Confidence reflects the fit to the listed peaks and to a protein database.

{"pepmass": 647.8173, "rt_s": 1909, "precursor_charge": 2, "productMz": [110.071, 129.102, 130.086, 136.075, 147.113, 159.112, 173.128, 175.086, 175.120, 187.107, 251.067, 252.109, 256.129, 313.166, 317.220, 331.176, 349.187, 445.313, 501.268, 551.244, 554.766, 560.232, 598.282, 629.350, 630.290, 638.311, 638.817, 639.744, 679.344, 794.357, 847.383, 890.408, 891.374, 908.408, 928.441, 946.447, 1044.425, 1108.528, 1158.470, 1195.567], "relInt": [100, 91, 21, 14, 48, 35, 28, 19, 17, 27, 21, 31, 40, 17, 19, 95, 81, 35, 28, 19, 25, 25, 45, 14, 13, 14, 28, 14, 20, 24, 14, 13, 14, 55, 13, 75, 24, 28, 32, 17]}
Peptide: VSSINDKSDW(+15.99)K (confidence 90%)
PTMs: oxidation on W10; Error: -0.0 ppm; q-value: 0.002; Taxon: Homo sapiens; Observed mass: 1293.620 Da; Residues the ladder does not order: S3-I4, S8-D9
Peak assignments: [(129.10, "y1-H2O"), (130.09, "y1-NH3"), (147.11, "y1"), (159.11, "a2"), (187.11, "b2"), (256.13, "b3-H2O"), (331.18, "y2-H2O"), (349.19, "y2"), (501.27, "b5"), (551.24, "y4"), (554.77, "y9^2"), (598.28, "y10^2"), (638.82, "p-H2O^2"), (679.34, "y5"), (794.36, "y6"), (890.41, "y7-H2O"), (891.37, "y7-NH3"), (908.41, "y7"), (928.44, "b9-H2O"), (946.45, "b9"), (1108.53, "y9"), (1195.57, "y10")]

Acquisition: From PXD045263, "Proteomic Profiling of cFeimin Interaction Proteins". The specimen is from Homo sapiens. Recorded for this sample: strain: HSkMC; material: skeletal muscle cells; genotype: overexpression of Flag-tagged cFeimin; treatment: adenoviral infection; bait Flag-cFeimin; time: 48 h differentiation; extract: anti-Flag (DYKDDDK) agarose pull-down; fraction: gel region 75-150 kDa. The sample was digested using trypsin. How were the spectra acquired? On Orbitrap Fusion, using HCD.